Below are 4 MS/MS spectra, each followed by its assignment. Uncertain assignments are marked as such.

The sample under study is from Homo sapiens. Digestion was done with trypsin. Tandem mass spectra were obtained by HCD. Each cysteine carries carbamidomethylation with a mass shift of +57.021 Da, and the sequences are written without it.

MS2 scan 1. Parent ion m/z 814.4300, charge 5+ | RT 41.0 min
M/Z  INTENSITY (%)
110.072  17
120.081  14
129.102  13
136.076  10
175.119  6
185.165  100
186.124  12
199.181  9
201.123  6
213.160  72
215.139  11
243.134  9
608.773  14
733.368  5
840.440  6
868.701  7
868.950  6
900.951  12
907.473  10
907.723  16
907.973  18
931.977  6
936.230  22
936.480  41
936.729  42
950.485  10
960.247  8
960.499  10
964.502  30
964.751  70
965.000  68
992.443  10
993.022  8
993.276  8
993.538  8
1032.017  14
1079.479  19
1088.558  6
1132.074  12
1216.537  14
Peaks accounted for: 110.072 [immonium H]; 136.076 [immonium Y]; 175.119 [y1]; 185.165 [a2]; 186.124 [internal-GK]; 201.123 [internal-SL]; 213.160 [b2]; 608.773 [y11 2+]; 733.368 [y6]; 840.440 [b8]; 900.951 [y17 2+]; 950.485 [y18 2+]; 992.443 [y9]; 1032.017 [y19 2+]; 1079.479 [y10]; 1088.558 [y20 2+]; 1132.074 [y21 2+]; 1216.537 [y11]
Candidates:
* VLLDGVQN[Deamidated]PRAEDLVGKSLYVSATVILHSGSDMVQAER: toss-up, 55%
* VLLDGVQ[Deamidated]NPRAEDLVGKSLYVSATVILHSGSDMVQAER: long shot, 20%
* VLLDGVQNPRAEDLVGKSLYVSATVILHSGSDMVQAER picked at isotope +1: long shot, 15%
Source protein: Complement C3 (C3, P01024)
Location: 306-343

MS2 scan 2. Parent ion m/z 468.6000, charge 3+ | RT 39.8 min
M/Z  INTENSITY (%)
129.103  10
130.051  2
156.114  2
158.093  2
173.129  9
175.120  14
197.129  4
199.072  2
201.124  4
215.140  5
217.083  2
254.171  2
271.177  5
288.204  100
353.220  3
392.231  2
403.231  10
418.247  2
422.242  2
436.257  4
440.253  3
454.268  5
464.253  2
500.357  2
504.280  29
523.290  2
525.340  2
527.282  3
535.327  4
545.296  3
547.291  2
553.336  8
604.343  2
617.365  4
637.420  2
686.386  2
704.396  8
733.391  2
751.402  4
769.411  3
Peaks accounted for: 158.093 [y1-NH3]; 173.129 [internal-TV-CO]; 175.120 [y1]; 199.072 [internal-ES-H2O]; 201.124 [internal-TV]; 215.140 [a2]; 217.083 [internal-ES]; 271.177 [y2-NH3]; 288.204 [y2]; 353.220 [b3-H2O]; 403.231 [y3]; 454.268 [b4-H2O]; 504.280 [y4]; 553.336 [b5-H2O]; 617.365 [y5]; 686.386 [y6-H2O]; 704.396 [y6]; 769.411 [b7-H2O]
Candidates:
* EIKTVESITDIR: very likely, 90%
Calculated monoisotopic mass: 1402.7668 Da
Source protein: Lysosome-associated membrane glycoprotein 1 (LAMP1, P11279)
Location: 135-146
Residues whose order the peaks leave open: E1-E6

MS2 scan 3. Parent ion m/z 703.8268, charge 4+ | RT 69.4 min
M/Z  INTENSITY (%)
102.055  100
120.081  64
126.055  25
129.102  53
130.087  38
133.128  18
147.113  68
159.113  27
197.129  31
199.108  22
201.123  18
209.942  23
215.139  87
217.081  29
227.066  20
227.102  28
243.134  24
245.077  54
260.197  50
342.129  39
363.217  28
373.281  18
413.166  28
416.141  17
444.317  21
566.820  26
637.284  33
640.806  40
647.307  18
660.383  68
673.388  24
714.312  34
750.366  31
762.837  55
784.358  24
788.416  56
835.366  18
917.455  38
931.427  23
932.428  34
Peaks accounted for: 102.055 [a1]; 129.102 [y1-H2O]; 130.087 [y1-NH3]; 147.113 [y1]; 215.139 [a2]; 217.081 [internal-SE]; 227.066 [internal-ED-H2O]; 243.134 [b2]; 245.077 [internal-ED]; 260.197 [y2]; 373.281 [y3]; 416.141 [internal-DNDA]; 444.317 [y4]; 637.284 [internal-PPPSEE]; 673.388 [y6]; 750.366 [b7]; 788.416 [y7]; 917.455 [y8]
Candidates:
* ELPPPSEEIKTGEDEDEEDNDALLK: very likely, 90%
Calculated monoisotopic mass: 2811.2822 Da
Source protein: THO complex subunit 1 (THOC1, Q96FV9)
Location: 532-556
Residues whose order the peaks leave open: E1-L2, P3-E7, E8-E17, N20-D21

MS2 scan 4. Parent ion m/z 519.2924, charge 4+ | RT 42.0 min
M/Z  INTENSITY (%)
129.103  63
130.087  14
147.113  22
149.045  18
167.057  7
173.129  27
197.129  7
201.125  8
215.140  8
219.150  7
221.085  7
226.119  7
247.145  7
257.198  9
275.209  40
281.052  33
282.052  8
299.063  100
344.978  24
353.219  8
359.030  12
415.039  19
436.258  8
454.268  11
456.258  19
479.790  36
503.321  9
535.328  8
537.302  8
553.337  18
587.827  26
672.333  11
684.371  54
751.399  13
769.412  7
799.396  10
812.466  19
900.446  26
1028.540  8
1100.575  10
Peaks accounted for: 129.103 [y1-H2O]; 130.087 [y1-NH3]; 147.113 [y1]; 215.140 [a2]; 257.198 [y2-H2O]; 275.209 [y2]; 353.219 [b3-H2O]; 454.268 [b4-H2O]; 456.258 [internal-DIRA]; 479.790 [y8 2+]; 503.321 [y4]; 537.302 [y9 2+]; 553.337 [b5-H2O]; 587.827 [y10 2+]; 769.412 [b7-H2O]
Candidates:
* EIKTVESITDIRADIDKK: very likely, 90%
Calculated monoisotopic mass: 2073.1317 Da
Source protein: Lysosome-associated membrane glycoprotein 1 (LAMP1, P11279)
Location: 135-152
Residues whose order the peaks leave open: E1-I8, I11-D14, I15-D16